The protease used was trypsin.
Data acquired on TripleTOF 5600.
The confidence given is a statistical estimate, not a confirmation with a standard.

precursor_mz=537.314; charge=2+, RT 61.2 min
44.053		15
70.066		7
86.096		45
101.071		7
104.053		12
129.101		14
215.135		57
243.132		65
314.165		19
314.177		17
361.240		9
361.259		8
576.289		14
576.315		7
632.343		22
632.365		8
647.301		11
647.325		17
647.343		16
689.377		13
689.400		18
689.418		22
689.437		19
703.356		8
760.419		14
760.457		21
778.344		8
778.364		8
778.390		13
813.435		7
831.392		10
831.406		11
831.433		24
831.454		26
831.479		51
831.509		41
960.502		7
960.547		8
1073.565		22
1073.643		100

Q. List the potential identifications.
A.
* LEAAGATVTLK (confident)

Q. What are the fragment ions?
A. 361.240: y3 | 689.418: y7 | 760.457: y8 | 831.479: y9 | 960.547: y10 | 243.132: b2 | 314.165: b3 | 129.101: y1-18 | 215.135: a2 | 86.096: immonium L/I

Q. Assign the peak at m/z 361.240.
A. m/z 361.240, ion y3, the last 3 residues (TLK), charge 1+.

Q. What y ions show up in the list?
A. y3, y7, y8, y9 and y10.